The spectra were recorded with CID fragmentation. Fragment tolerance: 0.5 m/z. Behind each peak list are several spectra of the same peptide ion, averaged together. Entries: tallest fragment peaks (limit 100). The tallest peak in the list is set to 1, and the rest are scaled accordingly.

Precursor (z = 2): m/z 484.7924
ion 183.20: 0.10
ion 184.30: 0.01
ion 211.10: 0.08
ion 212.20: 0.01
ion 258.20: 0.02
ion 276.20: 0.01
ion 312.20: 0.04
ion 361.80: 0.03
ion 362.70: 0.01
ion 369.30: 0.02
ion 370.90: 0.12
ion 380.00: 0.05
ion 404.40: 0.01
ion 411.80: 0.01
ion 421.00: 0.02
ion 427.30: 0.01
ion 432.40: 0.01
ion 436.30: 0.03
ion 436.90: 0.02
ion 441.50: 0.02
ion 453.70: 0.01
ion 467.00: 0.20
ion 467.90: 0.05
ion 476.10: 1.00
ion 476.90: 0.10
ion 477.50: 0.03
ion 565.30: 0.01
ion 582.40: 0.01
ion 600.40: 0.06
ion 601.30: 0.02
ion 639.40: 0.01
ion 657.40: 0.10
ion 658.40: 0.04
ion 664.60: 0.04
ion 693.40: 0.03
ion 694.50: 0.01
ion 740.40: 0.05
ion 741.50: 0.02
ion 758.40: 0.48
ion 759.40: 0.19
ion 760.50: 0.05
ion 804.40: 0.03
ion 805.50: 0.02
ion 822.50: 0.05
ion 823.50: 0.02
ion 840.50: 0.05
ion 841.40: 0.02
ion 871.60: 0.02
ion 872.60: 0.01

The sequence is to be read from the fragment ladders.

A precursor at m/z 484.7924 with charge 2+ means a neutral mass of 967.570 Da.

y series, read from the C-terminus, beginning at water plus a proton (19.018):
y2 276.20: +257.18 = possibly A + W, or E + K/Q, or R + T (order not shown)
y 600.40: +324.20 = a gap that this step does not resolve
y 657.40: +57.00 = G
y 758.40: +101.00 = T
y 871.60: +113.20 = L/I
MH+ - last y ion: 96.98 = P

b series, read from the N-terminus, beginning at a proton (1.007):
b2 211.10: +210.09 = possibly L/I + P (order not shown)
b3 312.20: +101.10 = T
b 565.30: +253.10 = possibly P + R (order not shown)
b 693.40: +128.10 = K/Q
b 822.50: +129.10 = E
Gap from the last b ion to MH+ - H2O: 128.07 = K/Q

Between the cleavages of b 565.30 and y 600.40, by the precursor mass: 196.12 = possibly P + V (order not shown)

Sequence with mass gaps: PLTG{196.12}(K/Q)E(K/Q). I and L are not distinguished.

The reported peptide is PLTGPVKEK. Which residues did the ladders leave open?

196.12 Da is PV, whose residues add up to 196.121.
Whole peptide: calculated 967.570 Da, measured 967.570.

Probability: 0.99
Peak labels:
183.20,a2
211.10,b2
258.20,y2-H2O
276.20,y2
312.20,b3
370.90,y7-H2O^2
436.30,y8^2
476.10,parent-H2O^2
565.30,b6
600.40,y5
601.30,y5+i
657.40,y6
658.40,y6+i
693.40,b7
694.50,b7+i
740.40,y7-H2O
758.40,y7
759.40,y7+i
804.40,b8-H2O
822.50,b8
823.50,b8+i
871.60,y8
872.60,y8+i